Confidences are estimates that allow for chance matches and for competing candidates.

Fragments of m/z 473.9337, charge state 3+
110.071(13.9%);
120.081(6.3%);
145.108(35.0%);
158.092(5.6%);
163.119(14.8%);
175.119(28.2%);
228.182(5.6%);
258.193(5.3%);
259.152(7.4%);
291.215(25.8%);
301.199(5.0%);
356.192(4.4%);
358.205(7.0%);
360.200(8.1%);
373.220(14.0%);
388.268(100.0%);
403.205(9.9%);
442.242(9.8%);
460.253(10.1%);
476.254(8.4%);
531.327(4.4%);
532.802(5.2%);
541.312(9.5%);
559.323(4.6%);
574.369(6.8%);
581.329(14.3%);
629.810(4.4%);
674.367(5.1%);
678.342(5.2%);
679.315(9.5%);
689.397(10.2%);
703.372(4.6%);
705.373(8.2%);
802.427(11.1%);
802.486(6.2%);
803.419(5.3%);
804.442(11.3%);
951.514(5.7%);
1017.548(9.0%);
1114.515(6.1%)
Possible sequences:
#1 (+144.10)-NPIK(+144.10)FEGGNR, 99%
Monoisotopic mass: 1418.7874 Da | Cleavages seen: 6 of 9 | Source protein: Protein disulfide-isomerase A4 (Pdia4, P08003) | Residues: 606-615 | Taxon: Mus musculus
Assigned peaks: imm. F 120.081, cleaved tag 145.108, y1-NH3 158.092, y1 175.119, b1 259.152, y4 403.205, y8^2 532.802, y9^2 581.329, y6 679.315, y7 951.514

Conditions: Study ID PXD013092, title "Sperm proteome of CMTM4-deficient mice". In terms of species, the sample is from Mus musculus. Sample conditions: material: sperm; itraq mix: Cmtm4 knockout and wild type. Digested with trypsin. Measurements were performed with Q Exactive as the instrument.